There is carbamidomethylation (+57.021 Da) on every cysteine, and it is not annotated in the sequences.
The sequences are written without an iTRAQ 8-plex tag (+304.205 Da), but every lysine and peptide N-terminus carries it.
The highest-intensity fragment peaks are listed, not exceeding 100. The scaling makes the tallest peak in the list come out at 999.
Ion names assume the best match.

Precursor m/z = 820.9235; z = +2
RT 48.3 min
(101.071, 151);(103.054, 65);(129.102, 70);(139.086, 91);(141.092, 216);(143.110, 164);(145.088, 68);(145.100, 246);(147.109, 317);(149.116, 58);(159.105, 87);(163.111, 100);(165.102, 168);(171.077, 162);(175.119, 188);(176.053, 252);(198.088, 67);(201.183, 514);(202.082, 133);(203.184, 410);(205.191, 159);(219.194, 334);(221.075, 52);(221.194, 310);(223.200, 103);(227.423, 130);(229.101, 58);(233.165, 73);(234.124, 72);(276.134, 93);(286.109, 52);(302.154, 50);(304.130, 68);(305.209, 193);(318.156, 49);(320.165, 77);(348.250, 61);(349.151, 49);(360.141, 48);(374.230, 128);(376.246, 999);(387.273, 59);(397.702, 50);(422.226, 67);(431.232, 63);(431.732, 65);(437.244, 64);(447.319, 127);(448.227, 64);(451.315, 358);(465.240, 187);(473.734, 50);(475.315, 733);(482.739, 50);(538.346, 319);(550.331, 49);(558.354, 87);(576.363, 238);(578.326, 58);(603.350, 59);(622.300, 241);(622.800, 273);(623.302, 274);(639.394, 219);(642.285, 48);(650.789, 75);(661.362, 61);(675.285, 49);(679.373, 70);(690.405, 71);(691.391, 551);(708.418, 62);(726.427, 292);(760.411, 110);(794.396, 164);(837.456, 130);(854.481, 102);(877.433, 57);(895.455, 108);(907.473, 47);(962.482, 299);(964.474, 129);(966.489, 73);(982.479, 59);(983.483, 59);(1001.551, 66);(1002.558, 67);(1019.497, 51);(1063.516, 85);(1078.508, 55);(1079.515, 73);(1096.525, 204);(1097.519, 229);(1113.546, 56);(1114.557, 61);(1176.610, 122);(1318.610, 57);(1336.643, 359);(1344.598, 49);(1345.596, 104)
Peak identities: 175.119: y(1); 387.273: y(3); 437.244: a(1); 465.240: b(1); 550.331: a(2); 578.326: b(2); 603.350: y(5); 661.362: b(3)-H2O; 679.373: b(3); 907.473: b(5); 962.482: y(8); 1063.516: y(9); 1176.610: y(10)
Putative peptide: CLTPMMSEVIR (prob. 0.90)
Modified residues: only the fixed ones; Formula: C62[13C]7H121N18[15N]O20S3; Share of listed intensity explained: 9%; Measured neutral mass: 1639.832 Da; Order not fixed by the main ion series: P4-M5, S7-E8, V9-I10

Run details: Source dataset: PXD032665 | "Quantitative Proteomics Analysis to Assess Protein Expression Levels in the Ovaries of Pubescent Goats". The sample was prepared from Capra hircus. Recorded for this sample: strain: Anhui white goat; material: ovary; itraq mix: prepubertal and pubertal ovaries. The digestion used trypsin. Spectrometer: Q Exactive HF.